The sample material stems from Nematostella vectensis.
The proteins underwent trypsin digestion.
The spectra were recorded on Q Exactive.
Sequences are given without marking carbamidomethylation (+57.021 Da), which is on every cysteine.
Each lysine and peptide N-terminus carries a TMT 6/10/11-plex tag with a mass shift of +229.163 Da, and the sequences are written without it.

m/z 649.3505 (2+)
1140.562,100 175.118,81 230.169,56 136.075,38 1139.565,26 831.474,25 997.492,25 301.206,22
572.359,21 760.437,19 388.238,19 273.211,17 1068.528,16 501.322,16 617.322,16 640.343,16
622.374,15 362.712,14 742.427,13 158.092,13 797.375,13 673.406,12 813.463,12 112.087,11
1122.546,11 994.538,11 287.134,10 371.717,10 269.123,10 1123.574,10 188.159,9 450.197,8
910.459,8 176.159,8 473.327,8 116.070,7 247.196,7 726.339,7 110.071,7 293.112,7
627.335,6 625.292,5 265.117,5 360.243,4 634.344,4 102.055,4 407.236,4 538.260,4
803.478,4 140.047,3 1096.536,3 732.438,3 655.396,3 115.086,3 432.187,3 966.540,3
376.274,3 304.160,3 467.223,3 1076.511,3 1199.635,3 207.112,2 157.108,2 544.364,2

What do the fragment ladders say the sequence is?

The precursor m/z of 649.3505 at charge 2+ translates to a neutral mass of 1296.686 Da.

y series, C-terminal residue first, counted from water plus a proton (19.018):
y1 175.118: +156.100 = R
y2 304.160: +129.042 = E
y3 467.223: +163.063 = Y
y4 538.260: +71.037 = A
y5 625.292: +87.032 = S
y6 726.339: +101.047 = T
y7 797.375: +71.036 = A
y8 910.459: +113.084 = L/I
y9 997.492: +87.033 = S
Between the last y ion and the whole peptide (MH+): 300.20 = A with the terminal +229.16

The b ions, taken from the N-terminus, build up from a proton (1.007):
b1 301.206: +300.199 = A with the terminal +229.16
b2 388.238: +87.032 = S
b3 501.322: +113.084 = L/I
b4 572.359: +71.037 = A
b5 673.406: +101.047 = T
b6 760.437: +87.031 = S
b7 831.474: +71.037 = A
b8 994.538: +163.064 = Y
b9 1123.574: +129.036 = E
What remains between the final b ion and the whole peptide (MH+, less water)? 156.11 = R

ASLATSAYER, calculated mass 1296.688 Da, is the peptide that was matched. Telling L from I takes more than these masses.

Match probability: 0.99
Marked peaks: [(102.055, "E immonium"), (112.087, "R-NH3 immonium"), (136.075, "Y immonium"), (157.108, "y1-H2O"), (158.092, "y1-NH3"), (175.118, "y1"), (230.169, "intact tag"), (265.117, "int. YE-CO"), (273.211, "a1"), (287.134, "y2-NH3"), (293.112, "int. YE"), (301.206, "b1"), (304.160, "y2"), (360.243, "a2"), (388.238, "b2"), (450.197, "y3-NH3"), (467.223, "y3"), (473.327, "a3"), (501.322, "b3"), (538.260, "y4"), (544.364, "a4"), (572.359, "b4"), (625.292, "y5"), (640.343, "parent-H2O 2+"), (655.396, "b5-H2O"), (673.406, "b5"), (726.339, "y6"), (732.438, "a6"), (742.427, "b6-H2O"), (760.437, "b6"), (797.375, "y7"), (803.478, "a7"), (813.463, "b7-H2O"), (831.474, "b7"), (910.459, "y8"), (966.540, "a8"), (994.538, "b8"), (997.492, "y9"), (1123.574, "b9")]